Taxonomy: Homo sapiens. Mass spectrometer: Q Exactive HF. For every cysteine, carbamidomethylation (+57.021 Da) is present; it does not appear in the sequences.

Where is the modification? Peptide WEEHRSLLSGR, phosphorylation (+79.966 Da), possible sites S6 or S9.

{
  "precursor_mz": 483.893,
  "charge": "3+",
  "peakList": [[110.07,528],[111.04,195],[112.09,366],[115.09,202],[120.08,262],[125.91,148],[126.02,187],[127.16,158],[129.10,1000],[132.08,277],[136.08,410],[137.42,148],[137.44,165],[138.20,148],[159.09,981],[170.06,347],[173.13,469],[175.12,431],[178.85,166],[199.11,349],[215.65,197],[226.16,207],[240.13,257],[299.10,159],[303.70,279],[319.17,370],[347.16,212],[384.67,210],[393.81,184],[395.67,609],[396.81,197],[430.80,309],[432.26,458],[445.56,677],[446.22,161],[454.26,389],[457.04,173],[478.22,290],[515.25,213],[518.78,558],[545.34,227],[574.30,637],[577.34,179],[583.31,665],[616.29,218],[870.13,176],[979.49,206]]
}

The site that agrees with y3 at 319.17, y4 at 432.26 and y5 at 545.34 is S6 and not S9. Assigned site S6: WEEHRS[+79.9663]LLSGR.

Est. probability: 99%
Marked peaks: immonium H (110.07), immonium R-NH3 (112.09), immonium W (159.09), y1 (175.12), y3 (319.17), y4 (432.26), y8-H3PO4++ (454.26), parent-NH3+++ (478.22), y9-H3PO4++ (518.78), y5 (545.34), y10-H3PO4++ (583.31)